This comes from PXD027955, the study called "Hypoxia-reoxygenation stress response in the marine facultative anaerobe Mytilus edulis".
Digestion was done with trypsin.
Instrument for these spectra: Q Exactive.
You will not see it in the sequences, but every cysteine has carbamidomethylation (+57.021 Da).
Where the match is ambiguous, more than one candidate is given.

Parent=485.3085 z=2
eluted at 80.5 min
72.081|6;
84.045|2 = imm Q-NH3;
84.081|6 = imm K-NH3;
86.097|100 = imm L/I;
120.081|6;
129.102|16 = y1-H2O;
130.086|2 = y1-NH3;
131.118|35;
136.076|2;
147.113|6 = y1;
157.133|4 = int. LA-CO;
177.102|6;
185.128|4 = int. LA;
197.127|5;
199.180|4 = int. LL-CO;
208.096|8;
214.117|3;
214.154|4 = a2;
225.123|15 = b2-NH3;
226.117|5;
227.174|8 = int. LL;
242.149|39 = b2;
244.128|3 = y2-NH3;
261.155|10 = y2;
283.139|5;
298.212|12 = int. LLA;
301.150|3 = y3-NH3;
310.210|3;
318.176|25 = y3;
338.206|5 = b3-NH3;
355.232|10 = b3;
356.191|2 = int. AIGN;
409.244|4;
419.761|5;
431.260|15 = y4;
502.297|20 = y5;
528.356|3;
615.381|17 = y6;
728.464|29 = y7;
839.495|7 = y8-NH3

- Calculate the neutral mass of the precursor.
  With 1.00728 as the proton mass, (m/z − 1.00728) × 2 = 968.602 Da.

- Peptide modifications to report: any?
  No modification to report.

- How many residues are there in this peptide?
  9 residues.

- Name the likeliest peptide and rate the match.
  LQLLAIGNK, very high, 99%

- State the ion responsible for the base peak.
  mz=86.097; ion=imm L/I; description=the immonium ion of leucine or isoleucine